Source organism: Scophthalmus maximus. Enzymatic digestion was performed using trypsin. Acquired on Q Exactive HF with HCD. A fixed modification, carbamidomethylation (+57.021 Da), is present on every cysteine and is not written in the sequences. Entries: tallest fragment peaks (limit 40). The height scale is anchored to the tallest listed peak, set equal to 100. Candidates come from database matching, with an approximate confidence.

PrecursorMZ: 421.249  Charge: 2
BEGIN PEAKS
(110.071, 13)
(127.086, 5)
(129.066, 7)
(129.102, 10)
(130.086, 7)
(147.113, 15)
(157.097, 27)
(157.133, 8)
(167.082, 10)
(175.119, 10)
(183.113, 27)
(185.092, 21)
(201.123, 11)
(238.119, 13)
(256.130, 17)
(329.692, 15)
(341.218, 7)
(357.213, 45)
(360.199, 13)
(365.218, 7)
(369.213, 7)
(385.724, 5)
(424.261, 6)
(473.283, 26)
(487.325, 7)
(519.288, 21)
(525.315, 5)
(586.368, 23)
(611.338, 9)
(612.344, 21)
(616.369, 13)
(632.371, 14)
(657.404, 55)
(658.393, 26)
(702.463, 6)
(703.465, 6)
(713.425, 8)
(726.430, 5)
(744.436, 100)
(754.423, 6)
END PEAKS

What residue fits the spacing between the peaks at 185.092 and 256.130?
The residue mass of alanine (A) is 71.037, which matches the gap of 71.038.

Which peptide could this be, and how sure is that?
PSALLQGR, probability 0.99

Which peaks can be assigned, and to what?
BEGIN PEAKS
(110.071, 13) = ?
(127.086, 5) = ?
(129.066, 7) = ?
(129.102, 10) = ?
(130.086, 7) = ?
(147.113, 15) = ?
(157.097, 27) = a2+
(157.133, 8) = ?
(167.082, 10) = b2-H2O+
(175.119, 10) = y1+
(183.113, 27) = ?
(185.092, 21) = b2+
(201.123, 11) = ?
(238.119, 13) = b3-H2O+
(256.130, 17) = b3+
(329.692, 15) = ?
(341.218, 7) = a4+
(357.213, 45) = ?
(360.199, 13) = y3+
(365.218, 7) = ?
(369.213, 7) = b4+
(385.724, 5) = ?
(424.261, 6) = ?
(473.283, 26) = y4+
(487.325, 7) = ?
(519.288, 21) = ?
(525.315, 5) = ?
(586.368, 23) = y5+
(611.338, 9) = ?
(612.344, 21) = ?
(616.369, 13) = ?
(632.371, 14) = ?
(657.404, 55) = y6+
(658.393, 26) = ?
(702.463, 6) = ?
(703.465, 6) = ?
(713.425, 8) = ?
(726.430, 5) = y7-H2O+
(744.436, 100) = y7+
(754.423, 6) = ?
END PEAKS

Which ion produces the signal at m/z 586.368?
The annotation at m/z 586.368 is y5+, which stands for the last 5 residues (LLQGR), charge 1+.

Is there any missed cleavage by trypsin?
No.